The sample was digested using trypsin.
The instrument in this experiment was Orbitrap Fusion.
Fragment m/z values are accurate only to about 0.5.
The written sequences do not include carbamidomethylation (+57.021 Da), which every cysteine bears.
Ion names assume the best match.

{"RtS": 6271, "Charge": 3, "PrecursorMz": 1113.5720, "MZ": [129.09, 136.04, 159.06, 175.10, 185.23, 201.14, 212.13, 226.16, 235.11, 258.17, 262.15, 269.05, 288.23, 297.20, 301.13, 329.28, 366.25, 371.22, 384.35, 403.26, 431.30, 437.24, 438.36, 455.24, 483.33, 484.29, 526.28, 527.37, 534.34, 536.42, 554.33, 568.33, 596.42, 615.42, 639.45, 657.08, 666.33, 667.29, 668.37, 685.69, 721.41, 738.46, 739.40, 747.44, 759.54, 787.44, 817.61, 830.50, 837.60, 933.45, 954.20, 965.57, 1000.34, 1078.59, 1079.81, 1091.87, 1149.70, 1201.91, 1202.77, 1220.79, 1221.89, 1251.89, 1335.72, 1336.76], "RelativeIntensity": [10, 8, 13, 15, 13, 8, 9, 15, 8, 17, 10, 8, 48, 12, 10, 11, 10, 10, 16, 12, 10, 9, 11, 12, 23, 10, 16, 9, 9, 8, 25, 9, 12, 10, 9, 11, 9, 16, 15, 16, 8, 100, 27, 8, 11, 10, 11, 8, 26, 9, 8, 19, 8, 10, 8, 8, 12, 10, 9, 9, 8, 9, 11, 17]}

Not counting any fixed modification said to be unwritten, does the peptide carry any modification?
No, none to report.

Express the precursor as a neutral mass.
Applying (m/z − 1.00728) × 3 yields 3337.694 Da.

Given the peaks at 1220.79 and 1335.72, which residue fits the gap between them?
Spacing 114.93 -> aspartate (D), residue mass 115.03.

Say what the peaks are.
175.10 [y1]; 288.23 [y2]; 403.26 [y3]; 738.46 [y6]; 837.60 [y7]; 965.57 [y8]; 483.33 [y8²⁺]; 1078.59 [y9]; 1149.70 [y10]; 1220.79 [y11]; 1335.72 [y12]; 1336.76 [y26²⁺]; 226.16 [b3]; 297.20 [b4]; 384.35 [b5]; 455.24 [b6]; 554.33 [b7]; 667.29 [b8]; 830.50 [b9]; 1251.89 [b27²⁺]; 721.41 [y6-NH3]; 366.25 [b5-H2O]; 437.24 [b6-H2O]; 536.42 [b7-H2O]; 639.45 [a8]; 136.04 [imm(Y)]; 739.40 [y6 isotope]; 1221.89 [y11 isotope]

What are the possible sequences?
APGASAVIYGGVDATGVVFDGVDAALQVPHTDIR, probability 99%

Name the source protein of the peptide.
Formate-dependent phosphoribosylglycinamide formyltransferase (purT, A0R2Y2), residues 325 to 358.